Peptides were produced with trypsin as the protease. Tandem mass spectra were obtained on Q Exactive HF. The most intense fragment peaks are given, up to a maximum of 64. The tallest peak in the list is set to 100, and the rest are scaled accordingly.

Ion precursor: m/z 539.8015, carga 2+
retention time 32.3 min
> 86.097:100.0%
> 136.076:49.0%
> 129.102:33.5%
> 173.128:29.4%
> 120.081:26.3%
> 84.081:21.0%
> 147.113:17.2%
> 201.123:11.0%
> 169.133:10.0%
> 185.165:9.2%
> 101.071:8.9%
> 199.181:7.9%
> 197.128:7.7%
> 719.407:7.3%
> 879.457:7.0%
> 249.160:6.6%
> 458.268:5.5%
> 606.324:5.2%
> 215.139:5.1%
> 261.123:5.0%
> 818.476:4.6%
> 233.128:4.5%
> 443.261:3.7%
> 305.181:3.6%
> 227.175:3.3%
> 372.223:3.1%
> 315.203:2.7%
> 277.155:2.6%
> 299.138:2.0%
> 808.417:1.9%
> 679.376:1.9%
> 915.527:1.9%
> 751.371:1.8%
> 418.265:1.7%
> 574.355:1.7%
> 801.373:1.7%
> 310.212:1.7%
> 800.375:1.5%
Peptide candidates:
1) YPVLYAGPAK	99%
PTMs: none
Bond coverage: 8 of 9
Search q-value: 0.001
Measured neutral mass: 1077.588 Da
Residues whose order the peaks leave open: P8-A9
Fragment annotation:
> 86.097:100.0% (immonium L/I)
> 136.076:49.0% (immonium Y)
> 129.102:33.5% (y1-H2O)
> 173.128:29.4% (?)
> 120.081:26.3% (?)
> 84.081:21.0% (immonium K-NH3)
> 147.113:17.2% (y1)
> 201.123:11.0% (y2-NH3)
> 169.133:10.0% (PV-CO internal)
> 185.165:9.2% (?)
> 101.071:8.9% (?)
> 199.181:7.9% (?)
> 197.128:7.7% (PV internal)
> 719.407:7.3% (y7)
> 879.457:7.0% (?)
> 249.160:6.6% (LY-CO internal)
> 458.268:5.5% (y9^2)
> 606.324:5.2% (y6)
> 215.139:5.1% (?)
> 261.123:5.0% (b2)
> 818.476:4.6% (y8)
> 233.128:4.5% (a2)
> 443.261:3.7% (y5)
> 305.181:3.6% (?)
> 227.175:3.3% (?)
> 372.223:3.1% (y4)
> 315.203:2.7% (y3)
> 277.155:2.6% (LY internal)
> 299.138:2.0% (?)
> 808.417:1.9% (?)
> 679.376:1.9% (?)
> 915.527:1.9% (y9)
> 751.371:1.8% (?)
> 418.265:1.7% (?)
> 574.355:1.7% (?)
> 801.373:1.7% (?)
> 310.212:1.7% (PVL internal)
> 800.375:1.5% (?)